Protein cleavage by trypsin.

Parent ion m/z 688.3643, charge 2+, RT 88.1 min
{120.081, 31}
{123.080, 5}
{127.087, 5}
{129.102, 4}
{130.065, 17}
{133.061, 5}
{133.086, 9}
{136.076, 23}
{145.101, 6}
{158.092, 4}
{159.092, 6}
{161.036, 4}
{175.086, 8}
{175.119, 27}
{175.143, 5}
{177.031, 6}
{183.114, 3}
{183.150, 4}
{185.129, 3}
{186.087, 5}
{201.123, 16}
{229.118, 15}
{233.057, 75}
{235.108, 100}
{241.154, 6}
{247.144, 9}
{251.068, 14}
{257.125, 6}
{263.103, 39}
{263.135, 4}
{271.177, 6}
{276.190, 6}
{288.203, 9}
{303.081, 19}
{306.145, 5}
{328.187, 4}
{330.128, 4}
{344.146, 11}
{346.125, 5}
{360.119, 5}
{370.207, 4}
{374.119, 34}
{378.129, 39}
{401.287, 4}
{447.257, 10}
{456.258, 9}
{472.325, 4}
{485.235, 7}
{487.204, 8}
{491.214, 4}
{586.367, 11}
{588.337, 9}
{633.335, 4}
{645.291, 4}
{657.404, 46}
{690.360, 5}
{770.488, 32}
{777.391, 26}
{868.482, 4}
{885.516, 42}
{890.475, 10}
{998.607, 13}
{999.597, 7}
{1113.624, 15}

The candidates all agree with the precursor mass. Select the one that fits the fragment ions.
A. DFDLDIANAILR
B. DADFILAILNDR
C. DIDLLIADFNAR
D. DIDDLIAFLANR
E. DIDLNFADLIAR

A - DFDLDIANAILR. Matched b and y ions stand at 13 for A, 1 for B, 3 for C, 3 for D and 4 for E.

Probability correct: 0.99
Marked peaks: y1 at 175.119, y2 at 288.203, y3 at 401.287, y4 at 472.325, y5 at 586.367, y6 at 657.404, y7 at 770.488, y8 at 885.516, y9 at 998.607, y10 at 1113.624, b2 at 263.103, b3 at 378.129, b4 at 491.214, y1-NH3 at 158.092, y2-NH3 at 271.177, y8-NH3 at 868.482, b3-H2O at 360.119, a2 at 235.108, IA internal at 185.129, AN internal at 186.087, DL-CO internal at 201.123, DL internal at 229.118, ANA internal at 257.125, DLD internal at 344.146, IANA internal at 370.207, immonium F at 120.081